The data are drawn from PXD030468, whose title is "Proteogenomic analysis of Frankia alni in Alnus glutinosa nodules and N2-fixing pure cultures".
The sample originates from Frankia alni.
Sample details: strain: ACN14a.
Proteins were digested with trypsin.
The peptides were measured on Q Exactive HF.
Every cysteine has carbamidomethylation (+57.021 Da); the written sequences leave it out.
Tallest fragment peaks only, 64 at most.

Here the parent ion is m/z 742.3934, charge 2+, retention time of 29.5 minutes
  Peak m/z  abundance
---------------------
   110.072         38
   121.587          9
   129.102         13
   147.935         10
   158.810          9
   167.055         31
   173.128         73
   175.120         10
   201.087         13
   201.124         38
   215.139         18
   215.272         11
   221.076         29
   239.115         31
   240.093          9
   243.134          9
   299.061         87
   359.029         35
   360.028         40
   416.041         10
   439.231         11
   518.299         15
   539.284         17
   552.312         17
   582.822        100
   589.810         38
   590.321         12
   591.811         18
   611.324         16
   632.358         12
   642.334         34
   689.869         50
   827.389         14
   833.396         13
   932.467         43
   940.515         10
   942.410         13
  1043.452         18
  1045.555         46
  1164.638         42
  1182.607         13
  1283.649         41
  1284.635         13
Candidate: TVTHLVRVEEVDS (99%)
PTMs: none
Monoisotopic mass: 1482.7678 Da
Mass error: +3.0 ppm
Share of listed intensity explained: 59%
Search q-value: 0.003
Observed mass: 1482.772 Da
Order not shown by the fragments: T1-V2, R7-E9
Matched peaks: 582.822 [b10²⁺] | 173.128 [a2] | 689.869 [b12²⁺] | 1045.555 [y9] | 932.467 [y8] | 1164.638 [b10] | 1283.649 [y11] | 201.124 [b2] | 110.072 [immonium H] | 642.334 [y11²⁺] | 239.115 [int. TH] | 221.076 [y2] | 591.811 [y10²⁺] | 552.312 [b5] | 518.299 [b9²⁺] | 833.396 [y7] | 1182.607 [y10] | 632.358 [b11²⁺] | 439.231 [b4]